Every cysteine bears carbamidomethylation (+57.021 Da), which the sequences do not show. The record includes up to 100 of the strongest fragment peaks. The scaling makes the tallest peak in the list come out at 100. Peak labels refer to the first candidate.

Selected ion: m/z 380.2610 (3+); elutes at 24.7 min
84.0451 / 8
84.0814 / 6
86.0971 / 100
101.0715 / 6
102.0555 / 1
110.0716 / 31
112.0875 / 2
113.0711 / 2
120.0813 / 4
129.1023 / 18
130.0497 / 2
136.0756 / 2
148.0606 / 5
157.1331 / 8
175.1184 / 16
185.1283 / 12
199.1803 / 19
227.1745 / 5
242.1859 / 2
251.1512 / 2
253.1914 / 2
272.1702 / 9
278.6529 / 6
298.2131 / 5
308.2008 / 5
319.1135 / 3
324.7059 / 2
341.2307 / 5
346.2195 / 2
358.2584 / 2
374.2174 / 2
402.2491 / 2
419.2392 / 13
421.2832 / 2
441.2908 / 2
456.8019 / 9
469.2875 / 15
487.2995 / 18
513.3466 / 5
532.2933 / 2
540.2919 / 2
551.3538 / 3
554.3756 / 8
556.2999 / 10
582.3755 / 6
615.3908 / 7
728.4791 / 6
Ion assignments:
| m/z | ion |
|---|---|
| 84.0814 | imm(K-NH3) |
| 86.0971 | imm(L/I) |
| 112.0875 | imm(R-NH3) |
| 157.1331 | int. LA-CO |
| 175.1184 | y1 |
| 185.1283 | int. LA |
| 199.1803 | a2 |
| 227.1745 | b2 |
| 242.1859 | int. LK |
| 298.2131 | b3 |
| 308.2008 | y5++ |
| 421.2832 | y7++ |
| 456.8019 | y8++ |
| 469.2875 | y4-H2O |
| 487.2995 | y4 |
| 513.3466 | y9++ |
| 615.3908 | y5 |
| 728.4791 | y6 |
Possible peptides:
  ILALLKPSKR (prob. 0.99)
Modifications: none
Theoretical neutral mass: 1137.7598 Da
Bonds covered: 7 of 9
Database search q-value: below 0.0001
Protein: MarR-family transcriptional regulator (CCNA_03791, A0A0H3CD78)
Taxon: Caulobacter vibrioides
Measured neutral mass: 1137.761 Da
Order not shown by the fragments: P7-K9

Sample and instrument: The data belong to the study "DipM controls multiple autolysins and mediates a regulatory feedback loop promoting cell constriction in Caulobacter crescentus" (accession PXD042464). The biological source of the sample is Caulobacter vibrioides. Sample conditions: strain: NA1000 derivative; material: cells; extract: anti-FLAG co-immunoprecipitation after formaldehyde crosslinking. Proteins were cut into peptides with trypsin. Run on Q Exactive Plus, fragmented with HCD.